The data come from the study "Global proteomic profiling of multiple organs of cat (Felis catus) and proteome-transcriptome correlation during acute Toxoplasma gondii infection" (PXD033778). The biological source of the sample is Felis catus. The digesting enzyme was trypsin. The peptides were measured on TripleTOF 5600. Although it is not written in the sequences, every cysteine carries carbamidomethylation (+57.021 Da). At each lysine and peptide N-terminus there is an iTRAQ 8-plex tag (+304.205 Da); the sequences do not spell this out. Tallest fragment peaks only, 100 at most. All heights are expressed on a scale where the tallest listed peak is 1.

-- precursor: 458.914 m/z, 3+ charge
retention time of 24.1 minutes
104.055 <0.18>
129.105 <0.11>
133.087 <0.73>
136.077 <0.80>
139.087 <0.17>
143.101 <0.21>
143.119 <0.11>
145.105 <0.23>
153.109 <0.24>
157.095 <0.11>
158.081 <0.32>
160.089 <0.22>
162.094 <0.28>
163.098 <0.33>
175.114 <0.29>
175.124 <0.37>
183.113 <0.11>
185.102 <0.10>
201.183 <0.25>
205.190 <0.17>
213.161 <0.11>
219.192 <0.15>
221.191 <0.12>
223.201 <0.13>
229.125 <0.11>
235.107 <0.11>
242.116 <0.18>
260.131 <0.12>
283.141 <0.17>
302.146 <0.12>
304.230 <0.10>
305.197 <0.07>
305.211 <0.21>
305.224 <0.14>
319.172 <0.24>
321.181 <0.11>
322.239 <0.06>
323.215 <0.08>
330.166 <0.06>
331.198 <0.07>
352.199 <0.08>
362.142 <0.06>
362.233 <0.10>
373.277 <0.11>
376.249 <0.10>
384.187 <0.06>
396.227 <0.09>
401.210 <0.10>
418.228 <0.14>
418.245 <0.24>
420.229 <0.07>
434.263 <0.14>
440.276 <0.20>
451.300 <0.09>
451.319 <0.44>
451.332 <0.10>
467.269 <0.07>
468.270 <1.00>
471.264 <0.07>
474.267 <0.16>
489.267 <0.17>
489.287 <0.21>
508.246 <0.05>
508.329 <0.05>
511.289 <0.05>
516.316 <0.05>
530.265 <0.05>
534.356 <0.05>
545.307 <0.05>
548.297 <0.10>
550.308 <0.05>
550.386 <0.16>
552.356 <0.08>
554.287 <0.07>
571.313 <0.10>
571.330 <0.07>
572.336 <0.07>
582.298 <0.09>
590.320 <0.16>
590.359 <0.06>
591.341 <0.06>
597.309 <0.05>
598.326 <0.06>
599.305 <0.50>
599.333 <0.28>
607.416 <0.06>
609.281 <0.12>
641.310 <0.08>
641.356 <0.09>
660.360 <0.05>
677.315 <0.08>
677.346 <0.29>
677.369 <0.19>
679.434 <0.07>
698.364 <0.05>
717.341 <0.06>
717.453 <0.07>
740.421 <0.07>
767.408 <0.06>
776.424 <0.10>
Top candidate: YMVSTAVGSR, 99%
Mods: only the fixed ones; Elemental formula: C52[13C]7H99N16[15N]O18S; Theoretical neutral mass: 1373.7280 Da; Share of listed intensity explained: 31%; Bonds covered: 7 of 9; Protein match: Gelsolin-like domain-containing protein (SVIL, A0ABI7ZHG3); Taxon: Felis catus; Neutral mass: 1373.720 Da; Order taken from the database: G8-R10
Fragment assignments: 319.17 -> y3, 160.09 -> y3^2, 418.25 -> y4, 489.29 -> y5, 590.32 -> y6, 677.37 -> y7, 776.42 -> y8, 468.27 -> b1, 599.31 -> b2, 302.15 -> y3-NH3, 401.21 -> y4-NH3, 471.26 -> y5-H2O, 767.41 -> b4-H2O, 440.28 -> a1, 571.33 -> a2, 104.06 -> imm(M), 136.08 -> imm(Y), 305.21 -> intact tag